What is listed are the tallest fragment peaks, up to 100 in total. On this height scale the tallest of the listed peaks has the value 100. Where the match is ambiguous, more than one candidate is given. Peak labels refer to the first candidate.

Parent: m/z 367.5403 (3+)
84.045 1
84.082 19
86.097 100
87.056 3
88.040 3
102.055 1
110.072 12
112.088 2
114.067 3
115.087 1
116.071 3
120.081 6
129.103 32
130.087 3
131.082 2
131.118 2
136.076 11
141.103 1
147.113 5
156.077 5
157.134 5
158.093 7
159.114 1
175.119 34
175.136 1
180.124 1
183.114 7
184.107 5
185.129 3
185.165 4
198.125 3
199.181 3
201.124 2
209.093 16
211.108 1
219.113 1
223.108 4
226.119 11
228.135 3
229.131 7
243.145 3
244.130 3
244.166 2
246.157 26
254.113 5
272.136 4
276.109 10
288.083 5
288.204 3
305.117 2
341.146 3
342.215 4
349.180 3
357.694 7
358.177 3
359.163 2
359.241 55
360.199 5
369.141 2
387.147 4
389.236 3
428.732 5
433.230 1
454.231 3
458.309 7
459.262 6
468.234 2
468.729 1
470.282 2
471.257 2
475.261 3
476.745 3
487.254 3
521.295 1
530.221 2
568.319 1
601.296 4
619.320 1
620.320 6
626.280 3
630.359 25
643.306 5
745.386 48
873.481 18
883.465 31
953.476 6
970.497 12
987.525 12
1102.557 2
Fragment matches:
175.12: y1
246.16: y2
359.24: y3
180.12: y3++
458.31: y4
630.36: y5
745.39: y6
873.48: y7
987.53: y8
228.14: b2
471.26: b4
643.31: b5
158.09: y1-NH3
229.13: y2-NH3
342.22: y3-NH3
428.73: y7-NH3++
970.50: y8-NH3
211.11: b2-NH3
454.23: b4-NH3
626.28: b5-NH3
157.13: internal LA-CO
185.13: internal LA
243.15: internal NK
244.13: internal KD
288.08: internal DD[+57.0215]
530.22: internal NKDD[+57.0215]
84.08: immonium K-NH3
86.10: immonium L/I
87.06: immonium N
88.04: immonium D
112.09: immonium R-NH3
Best hit: LNKDD[+57.0215]VLAR (90%)
PTMs: carbamidomethylation on D5 | Elemental formula: C46H81N15O16 | Mass error: +0.5 ppm | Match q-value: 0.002 | Protein: Pyruvate carboxylase (SMACR_05967, A0A8S8ZUM7) | Species: Sordaria macrospora | Order taken from the database: none

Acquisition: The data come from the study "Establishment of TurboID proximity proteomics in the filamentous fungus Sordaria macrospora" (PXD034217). The biological source of the sample is Sordaria macrospora. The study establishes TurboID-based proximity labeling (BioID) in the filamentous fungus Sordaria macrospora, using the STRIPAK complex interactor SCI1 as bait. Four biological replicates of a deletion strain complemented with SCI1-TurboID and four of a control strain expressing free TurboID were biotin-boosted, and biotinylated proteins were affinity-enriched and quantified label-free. Cleaved with trypsin. Instrument of acquisition: Q Exactive HF. Charge deconvolution was applied to those fragments whose charge was readable.